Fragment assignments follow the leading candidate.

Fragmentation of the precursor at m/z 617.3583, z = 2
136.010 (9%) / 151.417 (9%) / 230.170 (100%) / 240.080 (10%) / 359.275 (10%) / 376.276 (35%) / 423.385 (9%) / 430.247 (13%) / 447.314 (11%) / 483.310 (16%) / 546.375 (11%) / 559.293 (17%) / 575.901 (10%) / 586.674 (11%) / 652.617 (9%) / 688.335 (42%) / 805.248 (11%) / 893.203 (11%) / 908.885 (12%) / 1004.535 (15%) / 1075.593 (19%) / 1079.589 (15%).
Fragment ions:
* 230.170 = cleaved tag
* 376.276 = y1
* 430.247 = b2
* 447.314 = y2
* 546.375 = y3
* 559.293 = b3
* 688.335 = b4
Likeliest peptide: (tmt)-AEEEVAK(tmt)
Estimated probability: 95%
Elemental formula: C48[13C]8H94N10[15N]2O18; Calculated mass: 1232.7018 Da; Explained intensity: 56%; From protein: Rabankyrin-5 (ANKFY1, Q9P2R3); Location: 2-8; Stretches of unproven order: A1-E2

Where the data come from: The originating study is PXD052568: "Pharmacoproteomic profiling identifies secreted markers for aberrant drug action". Sample origin: Homo sapiens. The study profiled the effects of 46 drugs and 8 tool compounds with different levels of liver-injury concern on the secretome of HepaRG hepatocyte-like cells, using TMT-based proteomics. Intracellular thermal proteome profiling was used to link dysregulated mechanisms to extracellular markers. Sample conditions: strain: HepaRG. The digestion used trypsin.